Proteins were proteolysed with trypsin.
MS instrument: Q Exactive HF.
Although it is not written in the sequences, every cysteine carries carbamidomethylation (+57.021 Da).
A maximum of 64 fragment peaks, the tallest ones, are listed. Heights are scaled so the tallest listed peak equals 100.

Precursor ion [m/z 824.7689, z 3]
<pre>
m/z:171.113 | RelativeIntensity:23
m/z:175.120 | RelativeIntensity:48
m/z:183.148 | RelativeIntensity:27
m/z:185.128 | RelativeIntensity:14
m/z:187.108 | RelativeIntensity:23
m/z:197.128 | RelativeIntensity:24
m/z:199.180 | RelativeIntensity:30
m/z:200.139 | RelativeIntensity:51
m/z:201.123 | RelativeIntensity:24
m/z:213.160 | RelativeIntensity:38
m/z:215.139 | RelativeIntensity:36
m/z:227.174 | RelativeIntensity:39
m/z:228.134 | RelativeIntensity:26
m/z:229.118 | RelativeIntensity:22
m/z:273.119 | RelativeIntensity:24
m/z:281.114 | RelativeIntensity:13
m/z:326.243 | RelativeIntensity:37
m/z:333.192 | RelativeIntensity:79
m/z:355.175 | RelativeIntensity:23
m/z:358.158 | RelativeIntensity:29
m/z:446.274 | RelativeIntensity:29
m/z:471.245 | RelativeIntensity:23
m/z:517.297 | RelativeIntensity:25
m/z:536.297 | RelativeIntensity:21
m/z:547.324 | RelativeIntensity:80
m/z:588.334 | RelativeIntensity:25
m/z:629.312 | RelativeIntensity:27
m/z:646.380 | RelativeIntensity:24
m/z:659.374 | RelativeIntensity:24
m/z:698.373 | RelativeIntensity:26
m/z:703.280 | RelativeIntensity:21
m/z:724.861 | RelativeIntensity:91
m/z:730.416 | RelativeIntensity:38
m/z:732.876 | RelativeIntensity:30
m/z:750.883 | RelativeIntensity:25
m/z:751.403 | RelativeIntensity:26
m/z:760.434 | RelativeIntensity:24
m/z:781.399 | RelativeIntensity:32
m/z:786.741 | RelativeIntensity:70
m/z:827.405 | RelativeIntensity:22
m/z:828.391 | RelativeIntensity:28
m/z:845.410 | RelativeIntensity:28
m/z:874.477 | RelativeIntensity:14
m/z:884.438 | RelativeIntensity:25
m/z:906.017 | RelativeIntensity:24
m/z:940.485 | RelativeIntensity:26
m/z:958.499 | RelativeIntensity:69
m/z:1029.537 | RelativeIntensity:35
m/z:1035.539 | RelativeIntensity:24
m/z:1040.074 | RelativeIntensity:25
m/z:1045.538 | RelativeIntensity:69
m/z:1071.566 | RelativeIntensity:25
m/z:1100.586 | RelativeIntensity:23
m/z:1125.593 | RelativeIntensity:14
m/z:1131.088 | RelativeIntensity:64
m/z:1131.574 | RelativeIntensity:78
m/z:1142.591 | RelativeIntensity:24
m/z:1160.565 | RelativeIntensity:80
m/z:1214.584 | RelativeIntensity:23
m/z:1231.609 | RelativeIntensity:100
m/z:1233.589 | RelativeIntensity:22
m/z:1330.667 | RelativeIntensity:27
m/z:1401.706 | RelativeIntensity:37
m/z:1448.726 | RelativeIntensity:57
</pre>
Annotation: 187.108: b2 | 273.119: internal TGN | 333.192: y2 | 355.175: b3-H2O | 446.274: y3 | 547.324: y4 | 646.380: y5 | 760.434: y6 | 827.405: b8-H2O | 828.391: b8-NH3 | 845.410: b8 | 874.477: y7 | 940.485: b9-H2O | 958.499: b9 | 1045.538: y9 | 1071.566: b10 | 1125.593: b11-NH3 | 1160.565: y10 | 1214.584: y11-NH3 | 1231.609: y11 | 1330.667: y12 | 1401.706: y13
Peptide candidates:
#1 VSWSLTGNILAVADGNNNVTLWK: very high
Formula: C111H174N30O34 | Theoretical neutral mass: 2471.2809 Da | Intensity explained: 39% | Measured neutral mass: 2471.285 Da | Stretches of unproven order: V1-S2, W3-N8, G15-N16, W22-K23